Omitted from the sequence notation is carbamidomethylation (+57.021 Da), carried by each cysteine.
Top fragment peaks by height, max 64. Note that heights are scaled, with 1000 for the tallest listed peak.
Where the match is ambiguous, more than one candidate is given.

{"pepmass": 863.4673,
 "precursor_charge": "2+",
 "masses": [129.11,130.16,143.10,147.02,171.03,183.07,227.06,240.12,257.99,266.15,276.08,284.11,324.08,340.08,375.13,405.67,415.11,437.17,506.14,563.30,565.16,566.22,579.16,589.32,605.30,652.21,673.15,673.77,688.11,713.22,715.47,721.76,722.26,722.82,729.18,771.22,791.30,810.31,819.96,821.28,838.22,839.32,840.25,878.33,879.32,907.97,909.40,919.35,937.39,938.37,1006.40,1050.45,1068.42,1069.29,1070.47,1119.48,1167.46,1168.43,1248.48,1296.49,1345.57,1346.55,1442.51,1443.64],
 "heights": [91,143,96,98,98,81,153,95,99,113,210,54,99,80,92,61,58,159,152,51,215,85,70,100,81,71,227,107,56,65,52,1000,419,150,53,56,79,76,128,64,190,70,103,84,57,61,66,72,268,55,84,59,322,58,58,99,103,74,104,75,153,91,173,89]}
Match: GLLPPELQSWVMVEK - high, 99%
PTMs: none
Elemental formula: C80H128N18O22S
Calculated monoisotopic mass: 1724.9171 Da
Precursor error: +1.7 ppm
Matched intensity: 45%
Bond coverage: 13 of 14
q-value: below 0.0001
Observed mass: 1724.920 Da
Order not fixed by the main ion series: G1-L2
Fragment ions: y1 at 147.02, y2 at 276.08, y3 at 375.13, y4 at 506.14, y5 at 605.30, y6 at 791.30, y7 at 878.33, y8 at 1006.40, y9 at 1119.48, y10 at 1248.48, y11 at 1345.57, y11²⁺ at 673.15, y12 at 1442.51, y12²⁺ at 721.76, b2 at 171.03, b3 at 284.11, y2-H2O at 257.99, b3-H2O at 266.15, b6-H2O at 589.32, a2 at 143.10, a6 at 579.16, y7 M+1 at 879.32, y11 M+1 at 1346.55, y12 M+1 at 1443.64

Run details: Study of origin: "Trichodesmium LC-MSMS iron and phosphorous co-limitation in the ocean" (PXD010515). Organism of origin: Trichodesmium erythraeum IMS101. Proteolysis was carried out with trypsin. MS instrument: Orbitrap Fusion. Expect fragment mass errors of up to 0.5 m/z.